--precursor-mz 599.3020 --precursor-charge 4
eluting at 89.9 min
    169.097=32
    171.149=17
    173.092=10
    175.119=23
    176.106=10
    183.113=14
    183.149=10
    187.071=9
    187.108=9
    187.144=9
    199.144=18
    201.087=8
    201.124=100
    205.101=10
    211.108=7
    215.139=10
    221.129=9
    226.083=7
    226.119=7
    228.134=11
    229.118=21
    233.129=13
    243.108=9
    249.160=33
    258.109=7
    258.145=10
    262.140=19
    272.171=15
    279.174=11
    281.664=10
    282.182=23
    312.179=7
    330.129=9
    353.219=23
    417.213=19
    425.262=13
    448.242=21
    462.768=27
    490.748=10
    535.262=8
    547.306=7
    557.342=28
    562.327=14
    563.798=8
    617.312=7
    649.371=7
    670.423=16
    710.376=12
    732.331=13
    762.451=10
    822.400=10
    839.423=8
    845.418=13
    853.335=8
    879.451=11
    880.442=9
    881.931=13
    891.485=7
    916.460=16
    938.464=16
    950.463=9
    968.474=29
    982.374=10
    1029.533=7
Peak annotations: 175.119 y1; 249.160 a2; 281.664 y4 2+; 312.179 y2; 425.262 y3; 562.327 y4; 762.451 y6; 881.931 y14 2+; 891.485 y7; 938.464 y15 2+
Plausible peptides:
1) YLNQLIDRDNEEESLHLHR, 90%
Calculated mass: 2393.1724 Da
Mass error: +2.7 ppm
Bond coverage: 8 of 18
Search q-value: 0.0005
Protein match: Acyl-coenzyme A oxidase acox-1.2 (acox-1.2, O62137)
Protein's organism: Caenorhabditis elegans
Observed mass: 2393.179 Da
Residues whose order the peaks leave open: Y1-Q4, I6-E12, S14-L15

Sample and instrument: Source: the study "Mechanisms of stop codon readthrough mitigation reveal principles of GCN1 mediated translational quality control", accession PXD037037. Species listed for the study: Caenorhabditis elegans and Homo sapiens. The peptides result from digestion with trypsin. Instrument = Q Exactive HF; fragmentation = HCD.